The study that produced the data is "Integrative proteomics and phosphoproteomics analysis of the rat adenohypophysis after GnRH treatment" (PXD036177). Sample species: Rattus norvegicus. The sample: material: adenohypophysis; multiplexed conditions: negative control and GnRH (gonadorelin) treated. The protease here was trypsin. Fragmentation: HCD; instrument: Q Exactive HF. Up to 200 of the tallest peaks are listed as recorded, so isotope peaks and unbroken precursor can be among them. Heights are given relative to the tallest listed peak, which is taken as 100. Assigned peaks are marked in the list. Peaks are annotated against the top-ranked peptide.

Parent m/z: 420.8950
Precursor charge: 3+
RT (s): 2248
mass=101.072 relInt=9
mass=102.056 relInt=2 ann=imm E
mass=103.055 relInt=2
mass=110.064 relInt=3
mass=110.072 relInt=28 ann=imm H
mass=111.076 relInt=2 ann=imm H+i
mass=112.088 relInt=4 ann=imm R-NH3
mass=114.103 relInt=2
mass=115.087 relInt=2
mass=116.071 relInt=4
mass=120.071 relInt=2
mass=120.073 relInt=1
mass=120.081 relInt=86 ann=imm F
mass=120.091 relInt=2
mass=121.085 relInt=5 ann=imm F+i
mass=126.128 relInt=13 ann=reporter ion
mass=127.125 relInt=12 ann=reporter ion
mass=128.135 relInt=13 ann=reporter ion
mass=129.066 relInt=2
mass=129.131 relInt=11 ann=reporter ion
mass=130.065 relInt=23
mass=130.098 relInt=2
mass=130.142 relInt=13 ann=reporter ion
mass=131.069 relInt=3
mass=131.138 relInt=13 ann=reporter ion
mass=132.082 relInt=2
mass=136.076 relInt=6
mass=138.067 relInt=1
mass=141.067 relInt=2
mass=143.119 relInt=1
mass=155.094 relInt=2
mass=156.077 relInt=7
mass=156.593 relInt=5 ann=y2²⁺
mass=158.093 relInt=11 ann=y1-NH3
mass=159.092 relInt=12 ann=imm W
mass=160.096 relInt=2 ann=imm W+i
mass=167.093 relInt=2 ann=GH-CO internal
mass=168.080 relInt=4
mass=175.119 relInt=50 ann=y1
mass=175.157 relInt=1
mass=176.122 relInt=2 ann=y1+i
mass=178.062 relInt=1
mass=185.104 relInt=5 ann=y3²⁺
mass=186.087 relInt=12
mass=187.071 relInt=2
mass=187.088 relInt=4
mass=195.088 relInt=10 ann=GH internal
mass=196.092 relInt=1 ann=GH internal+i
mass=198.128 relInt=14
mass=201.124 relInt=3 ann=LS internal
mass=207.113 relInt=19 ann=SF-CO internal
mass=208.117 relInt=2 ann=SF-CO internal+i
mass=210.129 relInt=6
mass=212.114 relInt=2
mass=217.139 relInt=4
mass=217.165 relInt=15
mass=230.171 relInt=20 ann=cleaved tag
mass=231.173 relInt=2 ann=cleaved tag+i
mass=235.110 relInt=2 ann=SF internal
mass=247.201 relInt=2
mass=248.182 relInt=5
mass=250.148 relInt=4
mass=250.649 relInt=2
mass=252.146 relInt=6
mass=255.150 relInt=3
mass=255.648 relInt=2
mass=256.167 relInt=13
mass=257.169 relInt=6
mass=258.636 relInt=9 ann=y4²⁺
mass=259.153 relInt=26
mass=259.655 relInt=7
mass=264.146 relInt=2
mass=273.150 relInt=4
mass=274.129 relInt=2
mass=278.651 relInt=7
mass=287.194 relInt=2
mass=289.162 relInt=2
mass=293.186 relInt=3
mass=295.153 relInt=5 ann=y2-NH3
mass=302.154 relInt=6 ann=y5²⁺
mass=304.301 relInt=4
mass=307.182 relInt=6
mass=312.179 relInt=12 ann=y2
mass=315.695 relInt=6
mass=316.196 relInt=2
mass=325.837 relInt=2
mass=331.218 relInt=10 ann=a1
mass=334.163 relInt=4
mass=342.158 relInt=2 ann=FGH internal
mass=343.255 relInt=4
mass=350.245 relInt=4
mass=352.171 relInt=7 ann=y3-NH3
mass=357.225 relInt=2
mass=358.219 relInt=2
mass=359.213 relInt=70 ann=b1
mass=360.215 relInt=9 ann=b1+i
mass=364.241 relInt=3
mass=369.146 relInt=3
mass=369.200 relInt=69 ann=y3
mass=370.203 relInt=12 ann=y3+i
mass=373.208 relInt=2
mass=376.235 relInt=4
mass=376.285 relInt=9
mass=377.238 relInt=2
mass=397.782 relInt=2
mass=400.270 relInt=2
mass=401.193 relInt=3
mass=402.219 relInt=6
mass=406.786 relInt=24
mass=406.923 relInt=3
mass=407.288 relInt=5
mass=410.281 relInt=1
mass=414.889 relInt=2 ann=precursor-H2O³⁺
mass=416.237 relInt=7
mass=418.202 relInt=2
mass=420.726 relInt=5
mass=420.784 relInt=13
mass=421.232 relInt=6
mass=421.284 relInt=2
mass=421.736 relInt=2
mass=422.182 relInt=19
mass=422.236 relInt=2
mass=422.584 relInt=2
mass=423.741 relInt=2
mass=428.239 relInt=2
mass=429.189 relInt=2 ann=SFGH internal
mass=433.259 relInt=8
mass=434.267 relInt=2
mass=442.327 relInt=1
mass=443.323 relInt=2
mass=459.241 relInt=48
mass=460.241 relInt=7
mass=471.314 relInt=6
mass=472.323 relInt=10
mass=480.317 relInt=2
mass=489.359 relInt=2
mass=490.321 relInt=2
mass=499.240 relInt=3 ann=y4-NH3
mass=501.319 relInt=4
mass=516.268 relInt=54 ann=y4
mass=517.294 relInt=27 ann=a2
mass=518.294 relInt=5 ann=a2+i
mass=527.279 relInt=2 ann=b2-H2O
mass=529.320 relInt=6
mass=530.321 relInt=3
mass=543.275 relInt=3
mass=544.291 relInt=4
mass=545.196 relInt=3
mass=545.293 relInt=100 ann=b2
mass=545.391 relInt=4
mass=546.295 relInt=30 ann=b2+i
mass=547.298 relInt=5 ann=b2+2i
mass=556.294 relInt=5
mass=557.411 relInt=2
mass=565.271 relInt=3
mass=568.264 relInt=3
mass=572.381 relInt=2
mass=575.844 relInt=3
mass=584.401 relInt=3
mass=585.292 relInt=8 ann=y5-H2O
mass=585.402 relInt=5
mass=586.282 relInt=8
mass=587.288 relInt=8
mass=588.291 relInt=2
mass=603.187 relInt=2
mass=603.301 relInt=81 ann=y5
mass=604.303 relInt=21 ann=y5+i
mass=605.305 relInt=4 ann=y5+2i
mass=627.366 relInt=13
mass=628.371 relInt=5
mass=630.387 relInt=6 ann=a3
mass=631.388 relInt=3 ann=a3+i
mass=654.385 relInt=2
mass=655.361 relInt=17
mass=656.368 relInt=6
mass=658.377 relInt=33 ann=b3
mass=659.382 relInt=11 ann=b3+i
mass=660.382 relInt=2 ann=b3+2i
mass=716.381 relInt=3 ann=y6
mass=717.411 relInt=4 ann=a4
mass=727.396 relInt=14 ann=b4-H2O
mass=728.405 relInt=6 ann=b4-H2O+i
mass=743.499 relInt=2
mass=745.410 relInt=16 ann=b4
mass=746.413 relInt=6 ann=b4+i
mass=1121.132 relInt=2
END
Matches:
1) [+229.1629]-EWLSFGHR	possible
2) [+229.1629]-EWISFGHR	unlikely
Observed mass: 1259.663 Da